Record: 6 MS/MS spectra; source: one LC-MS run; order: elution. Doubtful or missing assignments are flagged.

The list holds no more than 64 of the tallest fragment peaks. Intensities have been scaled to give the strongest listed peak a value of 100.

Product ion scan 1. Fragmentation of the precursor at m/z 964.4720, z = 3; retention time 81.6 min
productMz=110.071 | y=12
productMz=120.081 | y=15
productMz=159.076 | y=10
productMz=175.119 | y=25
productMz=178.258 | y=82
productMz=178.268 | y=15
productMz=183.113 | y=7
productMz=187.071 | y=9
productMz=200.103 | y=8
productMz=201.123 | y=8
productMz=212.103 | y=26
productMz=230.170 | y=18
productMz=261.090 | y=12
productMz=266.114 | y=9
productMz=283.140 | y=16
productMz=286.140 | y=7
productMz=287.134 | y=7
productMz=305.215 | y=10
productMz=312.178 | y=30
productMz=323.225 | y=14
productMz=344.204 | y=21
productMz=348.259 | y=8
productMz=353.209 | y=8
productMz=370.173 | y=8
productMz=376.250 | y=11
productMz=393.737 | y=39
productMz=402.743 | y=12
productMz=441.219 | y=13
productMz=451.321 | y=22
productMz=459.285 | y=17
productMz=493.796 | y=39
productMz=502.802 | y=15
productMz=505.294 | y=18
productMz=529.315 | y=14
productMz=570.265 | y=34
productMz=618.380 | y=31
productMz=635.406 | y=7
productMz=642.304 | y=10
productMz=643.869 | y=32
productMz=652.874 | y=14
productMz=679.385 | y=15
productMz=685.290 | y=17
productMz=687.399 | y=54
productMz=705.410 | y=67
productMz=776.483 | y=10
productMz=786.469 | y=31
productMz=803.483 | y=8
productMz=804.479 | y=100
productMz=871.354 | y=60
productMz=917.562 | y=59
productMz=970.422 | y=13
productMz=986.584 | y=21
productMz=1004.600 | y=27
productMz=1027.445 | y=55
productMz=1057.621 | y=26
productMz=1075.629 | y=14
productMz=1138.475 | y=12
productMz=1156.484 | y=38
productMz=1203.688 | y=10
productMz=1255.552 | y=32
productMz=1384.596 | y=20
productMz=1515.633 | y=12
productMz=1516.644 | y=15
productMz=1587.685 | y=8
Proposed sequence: [TMTpro]-AELSVLSAQTAMEVEGVGEDEEHR selected as M+1
How sure: near certain, 98%
Mods: a TMTpro tag on the N-terminus
Fragment assignments:
productMz=110.071 | y=12 | annotation=imm(H)
productMz=120.081 | y=15 | annotation=n/a
productMz=159.076 | y=10 | annotation=internal-SA
productMz=175.119 | y=25 | annotation=y1
productMz=178.258 | y=82 | annotation=n/a
productMz=178.268 | y=15 | annotation=n/a
productMz=183.113 | y=7 | annotation=internal-LS-H2O
productMz=187.071 | y=9 | annotation=internal-EG
productMz=200.103 | y=8 | annotation=internal-AQ
productMz=201.123 | y=8 | annotation=internal-LS
productMz=212.103 | y=26 | annotation=n/a
productMz=230.170 | y=18 | annotation=n/a
productMz=261.090 | y=12 | annotation=internal-ME
productMz=266.114 | y=9 | annotation=n/a
productMz=283.140 | y=16 | annotation=n/a
productMz=286.140 | y=7 | annotation=internal-VEG
productMz=287.134 | y=7 | annotation=internal-SAQ
productMz=305.215 | y=10 | annotation=tag ion
productMz=312.178 | y=30 | annotation=y2
productMz=323.225 | y=14 | annotation=n/a
productMz=344.204 | y=21 | annotation=n/a
productMz=348.259 | y=8 | annotation=a1
productMz=353.209 | y=8 | annotation=n/a
productMz=370.173 | y=8 | annotation=n/a
productMz=376.250 | y=11 | annotation=b1
productMz=393.737 | y=39 | annotation=n/a
productMz=402.743 | y=12 | annotation=n/a
productMz=441.219 | y=13 | annotation=y3
productMz=451.321 | y=22 | annotation=n/a
productMz=459.285 | y=17 | annotation=n/a
productMz=493.796 | y=39 | annotation=n/a
productMz=502.802 | y=15 | annotation=n/a
productMz=505.294 | y=18 | annotation=b2
productMz=529.315 | y=14 | annotation=n/a
productMz=570.265 | y=34 | annotation=y4
productMz=618.380 | y=31 | annotation=b3
productMz=635.406 | y=7 | annotation=n/a
productMz=642.304 | y=10 | annotation=n/a
productMz=643.869 | y=32 | annotation=n/a
productMz=652.874 | y=14 | annotation=n/a
productMz=679.385 | y=15 | annotation=n/a
productMz=685.290 | y=17 | annotation=y5
productMz=687.399 | y=54 | annotation=b4-H2O
productMz=705.410 | y=67 | annotation=b4
productMz=776.483 | y=10 | annotation=a5
productMz=786.469 | y=31 | annotation=b5-H2O
productMz=803.483 | y=8 | annotation=n/a
productMz=804.479 | y=100 | annotation=b5
productMz=871.354 | y=60 | annotation=y7
productMz=917.562 | y=59 | annotation=b6
productMz=970.422 | y=13 | annotation=y8
productMz=986.584 | y=21 | annotation=b7-H2O
productMz=1004.600 | y=27 | annotation=b7
productMz=1027.445 | y=55 | annotation=y9
productMz=1057.621 | y=26 | annotation=b8-H2O
productMz=1075.629 | y=14 | annotation=b8
productMz=1138.475 | y=12 | annotation=y10-H2O
productMz=1156.484 | y=38 | annotation=y10
productMz=1203.688 | y=10 | annotation=b9
productMz=1255.552 | y=32 | annotation=y11
productMz=1384.596 | y=20 | annotation=y12
productMz=1515.633 | y=12 | annotation=y13
productMz=1516.644 | y=15 | annotation=y13 isotope
productMz=1587.685 | y=8 | annotation=n/a

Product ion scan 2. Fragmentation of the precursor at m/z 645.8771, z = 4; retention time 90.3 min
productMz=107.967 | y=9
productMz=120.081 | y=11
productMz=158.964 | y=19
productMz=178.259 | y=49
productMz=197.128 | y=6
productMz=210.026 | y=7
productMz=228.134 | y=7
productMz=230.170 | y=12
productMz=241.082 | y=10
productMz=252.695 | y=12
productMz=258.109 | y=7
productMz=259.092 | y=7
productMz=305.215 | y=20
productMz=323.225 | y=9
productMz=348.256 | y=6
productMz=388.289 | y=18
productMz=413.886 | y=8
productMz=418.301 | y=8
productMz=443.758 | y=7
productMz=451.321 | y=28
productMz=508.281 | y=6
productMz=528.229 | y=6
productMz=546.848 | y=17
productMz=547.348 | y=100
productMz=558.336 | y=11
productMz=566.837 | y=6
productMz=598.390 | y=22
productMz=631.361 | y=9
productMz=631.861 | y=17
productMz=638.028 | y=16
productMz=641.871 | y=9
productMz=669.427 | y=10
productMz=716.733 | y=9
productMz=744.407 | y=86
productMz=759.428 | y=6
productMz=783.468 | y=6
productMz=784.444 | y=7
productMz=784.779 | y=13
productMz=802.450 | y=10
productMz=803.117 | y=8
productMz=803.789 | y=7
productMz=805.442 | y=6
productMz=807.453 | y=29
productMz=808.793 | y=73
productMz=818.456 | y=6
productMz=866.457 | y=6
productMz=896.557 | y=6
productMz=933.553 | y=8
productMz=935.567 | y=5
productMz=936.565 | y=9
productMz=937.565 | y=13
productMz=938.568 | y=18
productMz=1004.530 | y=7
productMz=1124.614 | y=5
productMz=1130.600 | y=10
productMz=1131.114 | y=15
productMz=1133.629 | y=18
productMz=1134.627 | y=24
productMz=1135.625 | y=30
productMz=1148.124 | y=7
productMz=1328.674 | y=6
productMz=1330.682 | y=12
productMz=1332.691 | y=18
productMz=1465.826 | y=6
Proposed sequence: [TMTpro]-LK[TMTpro]GADPEETILNAFK[TMTpro] with a sodium ion in place of a proton (+21.982 Da); the site is not settled
How sure: very likely, 90%
Fragment assignments:
productMz=107.967 | y=9 | annotation=n/a
productMz=120.081 | y=11 | annotation=imm(F)
productMz=158.964 | y=19 | annotation=n/a
productMz=178.259 | y=49 | annotation=n/a
productMz=197.128 | y=6 | annotation=n/a
productMz=210.026 | y=7 | annotation=n/a
productMz=228.134 | y=7 | annotation=n/a
productMz=230.170 | y=12 | annotation=n/a
productMz=241.082 | y=10 | annotation=n/a
productMz=252.695 | y=12 | annotation=n/a
productMz=258.109 | y=7 | annotation=n/a
productMz=259.092 | y=7 | annotation=n/a
productMz=305.215 | y=20 | annotation=tag ion
productMz=323.225 | y=9 | annotation=n/a
productMz=348.256 | y=6 | annotation=n/a
productMz=388.289 | y=18 | annotation=n/a
productMz=413.886 | y=8 | annotation=n/a
productMz=418.301 | y=8 | annotation=b1
productMz=443.758 | y=7 | annotation=n/a
productMz=451.321 | y=28 | annotation=y1
productMz=508.281 | y=6 | annotation=n/a
productMz=528.229 | y=6 | annotation=n/a
productMz=546.848 | y=17 | annotation=n/a
productMz=547.348 | y=100 | annotation=b5++
productMz=558.336 | y=11 | annotation=n/a
productMz=566.837 | y=6 | annotation=n/a
productMz=598.390 | y=22 | annotation=y2
productMz=631.361 | y=9 | annotation=y8++
productMz=631.861 | y=17 | annotation=n/a
productMz=638.028 | y=16 | annotation=n/a
productMz=641.871 | y=9 | annotation=n/a
productMz=669.427 | y=10 | annotation=y3
productMz=716.733 | y=9 | annotation=n/a
productMz=744.407 | y=86 | annotation=y10++
productMz=759.428 | y=6 | annotation=n/a
productMz=783.468 | y=6 | annotation=y4
productMz=784.444 | y=7 | annotation=n/a
productMz=784.779 | y=13 | annotation=n/a
productMz=802.450 | y=10 | annotation=n/a
productMz=803.117 | y=8 | annotation=n/a
productMz=803.789 | y=7 | annotation=n/a
productMz=805.442 | y=6 | annotation=n/a
productMz=807.453 | y=29 | annotation=n/a
productMz=808.793 | y=73 | annotation=n/a
productMz=818.456 | y=6 | annotation=n/a
productMz=866.457 | y=6 | annotation=n/a
productMz=896.557 | y=6 | annotation=y5
productMz=933.553 | y=8 | annotation=n/a
productMz=935.567 | y=5 | annotation=n/a
productMz=936.565 | y=9 | annotation=n/a
productMz=937.565 | y=13 | annotation=n/a
productMz=938.568 | y=18 | annotation=n/a
productMz=1004.530 | y=7 | annotation=n/a
productMz=1124.614 | y=5 | annotation=n/a
productMz=1130.600 | y=10 | annotation=n/a
productMz=1131.114 | y=15 | annotation=n/a
productMz=1133.629 | y=18 | annotation=n/a
productMz=1134.627 | y=24 | annotation=n/a
productMz=1135.625 | y=30 | annotation=n/a
productMz=1148.124 | y=7 | annotation=n/a
productMz=1328.674 | y=6 | annotation=n/a
productMz=1330.682 | y=12 | annotation=n/a
productMz=1332.691 | y=18 | annotation=n/a
productMz=1465.826 | y=6 | annotation=n/a

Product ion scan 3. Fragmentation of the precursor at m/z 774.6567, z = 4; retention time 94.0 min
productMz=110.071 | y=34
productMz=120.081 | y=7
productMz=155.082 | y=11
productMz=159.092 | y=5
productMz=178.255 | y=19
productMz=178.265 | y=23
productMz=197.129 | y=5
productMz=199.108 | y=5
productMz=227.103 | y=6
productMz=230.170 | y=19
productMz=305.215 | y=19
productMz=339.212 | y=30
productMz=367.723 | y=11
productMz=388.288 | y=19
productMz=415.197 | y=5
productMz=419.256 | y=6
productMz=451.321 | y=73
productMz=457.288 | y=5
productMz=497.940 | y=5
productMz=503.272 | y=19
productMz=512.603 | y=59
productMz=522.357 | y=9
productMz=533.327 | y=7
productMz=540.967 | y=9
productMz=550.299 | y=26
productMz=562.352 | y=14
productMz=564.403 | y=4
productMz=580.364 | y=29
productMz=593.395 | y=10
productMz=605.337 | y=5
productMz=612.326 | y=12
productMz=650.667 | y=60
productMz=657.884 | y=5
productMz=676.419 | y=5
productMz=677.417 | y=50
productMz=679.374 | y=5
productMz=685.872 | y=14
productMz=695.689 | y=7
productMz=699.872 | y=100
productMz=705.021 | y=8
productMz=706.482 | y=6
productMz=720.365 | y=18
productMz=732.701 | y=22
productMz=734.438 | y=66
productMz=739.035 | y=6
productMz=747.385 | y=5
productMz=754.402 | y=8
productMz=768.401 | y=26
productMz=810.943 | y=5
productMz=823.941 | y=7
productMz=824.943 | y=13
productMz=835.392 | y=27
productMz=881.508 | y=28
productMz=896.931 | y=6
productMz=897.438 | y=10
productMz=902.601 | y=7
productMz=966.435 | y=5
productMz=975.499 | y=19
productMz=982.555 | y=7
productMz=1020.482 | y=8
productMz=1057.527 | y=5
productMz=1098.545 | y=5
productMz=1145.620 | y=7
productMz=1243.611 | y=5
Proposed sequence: [TMTpro]-NWDDMK[TMTpro]HLWDYTFGPEK[TMTpro] selected as M+1
How sure: near certain, 99%
Mods: a TMTpro tag on the N-terminus, a TMTpro tag on K6 and a TMTpro tag on K17
Fragment assignments:
productMz=110.071 | y=34 | annotation=imm(H)
productMz=120.081 | y=7 | annotation=imm(F)
productMz=155.082 | y=11 | annotation=internal-GP
productMz=159.092 | y=5 | annotation=imm(W)
productMz=178.255 | y=19 | annotation=n/a
productMz=178.265 | y=23 | annotation=n/a
productMz=197.129 | y=5 | annotation=n/a
productMz=199.108 | y=5 | annotation=internal-PE-CO
productMz=227.103 | y=6 | annotation=internal-PE
productMz=230.170 | y=19 | annotation=n/a
productMz=305.215 | y=19 | annotation=tag ion
productMz=339.212 | y=30 | annotation=y3++
productMz=367.723 | y=11 | annotation=y4++
productMz=388.288 | y=19 | annotation=n/a
productMz=415.197 | y=5 | annotation=internal-LWD
productMz=419.256 | y=6 | annotation=b1
productMz=451.321 | y=73 | annotation=y1
productMz=457.288 | y=5 | annotation=n/a
productMz=497.940 | y=5 | annotation=n/a
productMz=503.272 | y=19 | annotation=n/a
productMz=512.603 | y=59 | annotation=b7+++
productMz=522.357 | y=9 | annotation=n/a
productMz=533.327 | y=7 | annotation=n/a
productMz=540.967 | y=9 | annotation=n/a
productMz=550.299 | y=26 | annotation=b8+++
productMz=562.352 | y=14 | annotation=y2-H2O
productMz=564.403 | y=4 | annotation=n/a
productMz=580.364 | y=29 | annotation=y2
productMz=593.395 | y=10 | annotation=n/a
productMz=605.337 | y=5 | annotation=b2
productMz=612.326 | y=12 | annotation=b9+++
productMz=650.667 | y=60 | annotation=b10+++
productMz=657.884 | y=5 | annotation=n/a
productMz=676.419 | y=5 | annotation=n/a
productMz=677.417 | y=50 | annotation=y3
productMz=679.374 | y=5 | annotation=internal-DMK[TMTpro]
productMz=685.872 | y=14 | annotation=n/a
productMz=695.689 | y=7 | annotation=n/a
productMz=699.872 | y=100 | annotation=b6++
productMz=705.021 | y=8 | annotation=b11+++
productMz=706.482 | y=6 | annotation=n/a
productMz=720.365 | y=18 | annotation=b3
productMz=732.701 | y=22 | annotation=n/a
productMz=734.438 | y=66 | annotation=y4
productMz=739.035 | y=6 | annotation=n/a
productMz=747.385 | y=5 | annotation=n/a
productMz=754.402 | y=8 | annotation=n/a
productMz=768.401 | y=26 | annotation=b7++
productMz=810.943 | y=5 | annotation=n/a
productMz=823.941 | y=7 | annotation=n/a
productMz=824.943 | y=13 | annotation=b8++
productMz=835.392 | y=27 | annotation=b4
productMz=881.508 | y=28 | annotation=y5
productMz=896.931 | y=6 | annotation=n/a
productMz=897.438 | y=10 | annotation=n/a
productMz=902.601 | y=7 | annotation=n/a
productMz=966.435 | y=5 | annotation=b5
productMz=975.499 | y=19 | annotation=b10++
productMz=982.555 | y=7 | annotation=y6
productMz=1020.482 | y=8 | annotation=n/a
productMz=1057.527 | y=5 | annotation=n/a
productMz=1098.545 | y=5 | annotation=b12-H2O++
productMz=1145.620 | y=7 | annotation=y7
productMz=1243.611 | y=5 | annotation=y8-NH3

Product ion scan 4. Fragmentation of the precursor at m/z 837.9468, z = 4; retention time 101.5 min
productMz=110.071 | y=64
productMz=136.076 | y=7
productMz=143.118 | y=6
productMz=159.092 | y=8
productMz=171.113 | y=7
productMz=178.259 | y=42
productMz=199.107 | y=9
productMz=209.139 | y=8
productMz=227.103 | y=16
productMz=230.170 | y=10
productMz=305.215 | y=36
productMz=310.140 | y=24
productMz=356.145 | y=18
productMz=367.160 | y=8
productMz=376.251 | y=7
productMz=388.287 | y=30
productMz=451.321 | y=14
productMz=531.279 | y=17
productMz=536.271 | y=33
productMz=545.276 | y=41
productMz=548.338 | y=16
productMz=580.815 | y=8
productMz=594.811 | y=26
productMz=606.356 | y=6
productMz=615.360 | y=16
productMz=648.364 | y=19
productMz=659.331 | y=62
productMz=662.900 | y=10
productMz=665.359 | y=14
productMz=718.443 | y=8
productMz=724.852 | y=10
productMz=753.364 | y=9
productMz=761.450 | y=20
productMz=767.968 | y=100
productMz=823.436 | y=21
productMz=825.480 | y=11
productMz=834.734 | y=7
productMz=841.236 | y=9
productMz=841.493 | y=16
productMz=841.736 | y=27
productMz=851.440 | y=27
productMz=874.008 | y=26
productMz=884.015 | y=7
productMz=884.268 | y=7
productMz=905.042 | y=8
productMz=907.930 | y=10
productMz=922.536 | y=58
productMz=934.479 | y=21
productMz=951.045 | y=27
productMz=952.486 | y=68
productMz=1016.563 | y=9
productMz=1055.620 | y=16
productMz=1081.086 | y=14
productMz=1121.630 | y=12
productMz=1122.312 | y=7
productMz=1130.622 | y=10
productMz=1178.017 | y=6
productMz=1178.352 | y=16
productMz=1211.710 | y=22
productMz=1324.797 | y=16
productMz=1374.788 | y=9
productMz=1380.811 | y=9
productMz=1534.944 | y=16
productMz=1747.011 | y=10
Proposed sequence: [TMTpro]-SSWWTHVEMGPPDPILGVTEAFK[TMTpro]R
How sure: near certain, 99%
Mods: a TMTpro tag on the N-terminus and a TMTpro tag on K23
Mass error: -1.2 ppm
Termini: one end was not made by the enzyme
Fragment assignments:
productMz=110.071 | y=64 | annotation=imm(H)
productMz=136.076 | y=7 | annotation=n/a
productMz=143.118 | y=6 | annotation=internal-LG-CO
productMz=159.092 | y=8 | annotation=imm(W)
productMz=171.113 | y=7 | annotation=internal-LG
productMz=178.259 | y=42 | annotation=n/a
productMz=199.107 | y=9 | annotation=n/a
productMz=209.139 | y=8 | annotation=n/a
productMz=227.103 | y=16 | annotation=n/a
productMz=230.170 | y=10 | annotation=n/a
productMz=305.215 | y=36 | annotation=tag ion
productMz=310.140 | y=24 | annotation=internal-PPD
productMz=356.145 | y=18 | annotation=n/a
productMz=367.160 | y=8 | annotation=internal-GPPD
productMz=376.251 | y=7 | annotation=n/a
productMz=388.287 | y=30 | annotation=n/a
productMz=451.321 | y=14 | annotation=n/a
productMz=531.279 | y=17 | annotation=n/a
productMz=536.271 | y=33 | annotation=b6-H2O++
productMz=545.276 | y=41 | annotation=b6++
productMz=548.338 | y=16 | annotation=n/a
productMz=580.815 | y=8 | annotation=n/a
productMz=594.811 | y=26 | annotation=b7++
productMz=606.356 | y=6 | annotation=y8++
productMz=615.360 | y=16 | annotation=y14+++
productMz=648.364 | y=19 | annotation=n/a
productMz=659.331 | y=62 | annotation=b8++
productMz=662.900 | y=10 | annotation=y9++
productMz=665.359 | y=14 | annotation=b3
productMz=718.443 | y=8 | annotation=n/a
productMz=724.852 | y=10 | annotation=b9++
productMz=753.364 | y=9 | annotation=b10++
productMz=761.450 | y=20 | annotation=n/a
productMz=767.968 | y=100 | annotation=y11++
productMz=823.436 | y=21 | annotation=n/a
productMz=825.480 | y=11 | annotation=y12++
productMz=834.734 | y=7 | annotation=n/a
productMz=841.236 | y=9 | annotation=n/a
productMz=841.493 | y=16 | annotation=n/a
productMz=841.736 | y=27 | annotation=n/a
productMz=851.440 | y=27 | annotation=b4
productMz=874.008 | y=26 | annotation=y13++
productMz=884.015 | y=7 | annotation=n/a
productMz=884.268 | y=7 | annotation=n/a
productMz=905.042 | y=8 | annotation=n/a
productMz=907.930 | y=10 | annotation=b13++
productMz=922.536 | y=58 | annotation=y14++
productMz=934.479 | y=21 | annotation=b5-H2O
productMz=951.045 | y=27 | annotation=y15++
productMz=952.486 | y=68 | annotation=b5
productMz=1016.563 | y=9 | annotation=y16++
productMz=1055.620 | y=16 | annotation=y6
productMz=1081.086 | y=14 | annotation=y17++
productMz=1121.630 | y=12 | annotation=n/a
productMz=1122.312 | y=7 | annotation=n/a
productMz=1130.622 | y=10 | annotation=y18++
productMz=1178.017 | y=6 | annotation=n/a
productMz=1178.352 | y=16 | annotation=n/a
productMz=1211.710 | y=22 | annotation=y8
productMz=1324.797 | y=16 | annotation=y9
productMz=1374.788 | y=9 | annotation=n/a
productMz=1380.811 | y=9 | annotation=n/a
productMz=1534.944 | y=16 | annotation=n/a
productMz=1747.011 | y=10 | annotation=y13

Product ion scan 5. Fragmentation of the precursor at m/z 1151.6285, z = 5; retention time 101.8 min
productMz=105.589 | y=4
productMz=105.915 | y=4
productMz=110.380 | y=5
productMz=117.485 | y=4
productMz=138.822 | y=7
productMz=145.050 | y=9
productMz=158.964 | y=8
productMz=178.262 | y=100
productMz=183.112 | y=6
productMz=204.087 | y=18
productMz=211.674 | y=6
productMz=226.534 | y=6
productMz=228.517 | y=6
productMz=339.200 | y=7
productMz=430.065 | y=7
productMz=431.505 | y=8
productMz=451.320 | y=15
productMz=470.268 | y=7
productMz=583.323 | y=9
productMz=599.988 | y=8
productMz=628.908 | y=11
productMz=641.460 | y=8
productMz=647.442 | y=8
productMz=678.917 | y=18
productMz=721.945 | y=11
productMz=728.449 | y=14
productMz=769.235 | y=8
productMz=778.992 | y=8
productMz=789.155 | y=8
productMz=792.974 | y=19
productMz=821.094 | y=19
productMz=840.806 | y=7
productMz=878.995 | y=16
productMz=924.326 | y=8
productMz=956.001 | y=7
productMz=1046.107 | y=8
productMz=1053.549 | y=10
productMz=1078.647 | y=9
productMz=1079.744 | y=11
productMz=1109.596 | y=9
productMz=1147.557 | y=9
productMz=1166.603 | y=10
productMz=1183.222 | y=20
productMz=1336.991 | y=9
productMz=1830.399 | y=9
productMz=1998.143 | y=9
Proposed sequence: [TMTpro]-MFILDK[TMTpro]VEGDTC[Carbamidomethyl]SLNEFSITGSTYAPIGEVQK[TMTpro]DDK[TMTpro]PVK[TMTpro] selected as M+1
How sure: toss-up, 50%
Close rivals: [TMTpro]-MFILDK[TMTpro]VEGDTC[Carbamidomethyl]SLN[Deamidated]EFSITGSTYAPIGEVQK[TMTpro]DDK[TMTpro]PVK[TMTpro] (long shot, 35%)
The 1 Da shift has two readings: isotope or deamidation.
Fragment assignments for the leading candidate:
productMz=105.589 | y=4 | annotation=n/a
productMz=105.915 | y=4 | annotation=n/a
productMz=110.380 | y=5 | annotation=n/a
productMz=117.485 | y=4 | annotation=n/a
productMz=138.822 | y=7 | annotation=n/a
productMz=145.050 | y=9 | annotation=n/a
productMz=158.964 | y=8 | annotation=n/a
productMz=178.262 | y=100 | annotation=n/a
productMz=183.112 | y=6 | annotation=n/a
productMz=204.087 | y=18 | annotation=n/a
productMz=211.674 | y=6 | annotation=n/a
productMz=226.534 | y=6 | annotation=n/a
productMz=228.517 | y=6 | annotation=n/a
productMz=339.200 | y=7 | annotation=internal-APIG
productMz=430.065 | y=7 | annotation=n/a
productMz=431.505 | y=8 | annotation=n/a
productMz=451.320 | y=15 | annotation=y1
productMz=470.268 | y=7 | annotation=n/a
productMz=583.323 | y=9 | annotation=b2
productMz=599.988 | y=8 | annotation=n/a
productMz=628.908 | y=11 | annotation=n/a
productMz=641.460 | y=8 | annotation=n/a
productMz=647.442 | y=8 | annotation=y3
productMz=678.917 | y=18 | annotation=b6++
productMz=721.945 | y=11 | annotation=n/a
productMz=728.449 | y=14 | annotation=b7++
productMz=769.235 | y=8 | annotation=n/a
productMz=778.992 | y=8 | annotation=n/a
productMz=789.155 | y=8 | annotation=y13+++
productMz=792.974 | y=19 | annotation=b8++
productMz=821.094 | y=19 | annotation=n/a
productMz=840.806 | y=7 | annotation=n/a
productMz=878.995 | y=16 | annotation=b10++
productMz=924.326 | y=8 | annotation=n/a
productMz=956.001 | y=7 | annotation=n/a
productMz=1046.107 | y=8 | annotation=n/a
productMz=1053.549 | y=10 | annotation=n/a
productMz=1078.647 | y=9 | annotation=n/a
productMz=1079.744 | y=11 | annotation=y4
productMz=1109.596 | y=9 | annotation=b14++
productMz=1147.557 | y=9 | annotation=n/a
productMz=1166.603 | y=10 | annotation=b15++
productMz=1183.222 | y=20 | annotation=y13++
productMz=1336.991 | y=9 | annotation=n/a
productMz=1830.399 | y=9 | annotation=n/a
productMz=1998.143 | y=9 | annotation=n/a

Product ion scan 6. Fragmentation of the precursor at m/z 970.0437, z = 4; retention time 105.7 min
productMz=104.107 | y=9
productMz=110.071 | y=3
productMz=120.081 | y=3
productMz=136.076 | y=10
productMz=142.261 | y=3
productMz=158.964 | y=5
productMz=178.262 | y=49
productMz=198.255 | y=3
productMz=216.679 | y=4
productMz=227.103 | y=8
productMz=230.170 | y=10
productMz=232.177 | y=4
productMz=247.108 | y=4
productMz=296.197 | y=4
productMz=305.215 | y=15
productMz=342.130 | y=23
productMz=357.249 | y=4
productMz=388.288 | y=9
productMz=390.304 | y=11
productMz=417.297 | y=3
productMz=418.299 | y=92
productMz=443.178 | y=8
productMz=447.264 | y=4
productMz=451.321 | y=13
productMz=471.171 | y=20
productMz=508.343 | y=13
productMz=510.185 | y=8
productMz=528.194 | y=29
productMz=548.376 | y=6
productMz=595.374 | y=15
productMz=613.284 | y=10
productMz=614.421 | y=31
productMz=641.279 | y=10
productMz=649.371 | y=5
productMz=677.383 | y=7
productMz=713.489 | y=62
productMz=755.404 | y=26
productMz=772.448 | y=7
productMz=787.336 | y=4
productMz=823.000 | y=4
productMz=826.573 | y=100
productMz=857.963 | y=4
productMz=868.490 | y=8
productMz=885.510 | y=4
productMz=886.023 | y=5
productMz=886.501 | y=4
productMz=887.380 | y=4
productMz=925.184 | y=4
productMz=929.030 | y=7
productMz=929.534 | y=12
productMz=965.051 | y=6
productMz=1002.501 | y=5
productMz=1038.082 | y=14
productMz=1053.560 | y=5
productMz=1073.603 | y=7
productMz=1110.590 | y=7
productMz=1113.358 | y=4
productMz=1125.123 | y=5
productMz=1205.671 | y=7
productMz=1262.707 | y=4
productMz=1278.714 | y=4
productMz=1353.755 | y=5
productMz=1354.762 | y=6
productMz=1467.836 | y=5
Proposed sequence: [TMTpro]-IPVVLPEDEGIYTAFASNIK[TMTpro]GNAIC[Carbamidomethyl]SGK[TMTpro] selected as M+1
How sure: near certain, 99%
Mods: a TMTpro tag on the N-terminus, a TMTpro tag on K20, carbamidomethylation on C25 and a TMTpro tag on K28
Fragment assignments:
productMz=104.107 | y=9 | annotation=n/a
productMz=110.071 | y=3 | annotation=n/a
productMz=120.081 | y=3 | annotation=imm(F)
productMz=136.076 | y=10 | annotation=imm(Y)
productMz=142.261 | y=3 | annotation=n/a
productMz=158.964 | y=5 | annotation=n/a
productMz=178.262 | y=49 | annotation=n/a
productMz=198.255 | y=3 | annotation=n/a
productMz=216.679 | y=4 | annotation=n/a
productMz=227.103 | y=8 | annotation=internal-PE
productMz=230.170 | y=10 | annotation=n/a
productMz=232.177 | y=4 | annotation=n/a
productMz=247.108 | y=4 | annotation=n/a
productMz=296.197 | y=4 | annotation=internal-PVV
productMz=305.215 | y=15 | annotation=tag ion
productMz=342.130 | y=23 | annotation=internal-PED
productMz=357.249 | y=4 | annotation=n/a
productMz=388.288 | y=9 | annotation=n/a
productMz=390.304 | y=11 | annotation=a1
productMz=417.297 | y=3 | annotation=n/a
productMz=418.299 | y=92 | annotation=b1
productMz=443.178 | y=8 | annotation=n/a
productMz=447.264 | y=4 | annotation=n/a
productMz=451.321 | y=13 | annotation=y1
productMz=471.171 | y=20 | annotation=internal-PEDE
productMz=508.343 | y=13 | annotation=y2
productMz=510.185 | y=8 | annotation=n/a
productMz=528.194 | y=29 | annotation=internal-PEDEG
productMz=548.376 | y=6 | annotation=n/a
productMz=595.374 | y=15 | annotation=y3
productMz=613.284 | y=10 | annotation=n/a
productMz=614.421 | y=31 | annotation=b3
productMz=641.279 | y=10 | annotation=internal-PEDEGI
productMz=649.371 | y=5 | annotation=n/a
productMz=677.383 | y=7 | annotation=n/a
productMz=713.489 | y=62 | annotation=b4
productMz=755.404 | y=26 | annotation=y4
productMz=772.448 | y=7 | annotation=n/a
productMz=787.336 | y=4 | annotation=n/a
productMz=823.000 | y=4 | annotation=n/a
productMz=826.573 | y=100 | annotation=b5
productMz=857.963 | y=4 | annotation=n/a
productMz=868.490 | y=8 | annotation=y5
productMz=885.510 | y=4 | annotation=y11++
productMz=886.023 | y=5 | annotation=n/a
productMz=886.501 | y=4 | annotation=n/a
productMz=887.380 | y=4 | annotation=n/a
productMz=925.184 | y=4 | annotation=n/a
productMz=929.030 | y=7 | annotation=y12++
productMz=929.534 | y=12 | annotation=y12++ isotope
productMz=965.051 | y=6 | annotation=n/a
productMz=1002.501 | y=5 | annotation=n/a
productMz=1038.082 | y=14 | annotation=y14++
productMz=1053.560 | y=5 | annotation=y7
productMz=1073.603 | y=7 | annotation=y15++
productMz=1110.590 | y=7 | annotation=y8
productMz=1113.358 | y=4 | annotation=n/a
productMz=1125.123 | y=5 | annotation=n/a
productMz=1205.671 | y=7 | annotation=n/a
productMz=1262.707 | y=4 | annotation=n/a
productMz=1278.714 | y=4 | annotation=n/a
productMz=1353.755 | y=5 | annotation=b10
productMz=1354.762 | y=6 | annotation=b10 isotope
productMz=1467.836 | y=5 | annotation=n/a

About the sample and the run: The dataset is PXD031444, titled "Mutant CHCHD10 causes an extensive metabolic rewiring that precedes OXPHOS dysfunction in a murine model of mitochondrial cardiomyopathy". Organism of origin: Mus musculus. Sample conditions: material: heart. The proteins had been digested by trypsin. Note that the data were acquired on Orbitrap Fusion Lumos with HCD fragmentation.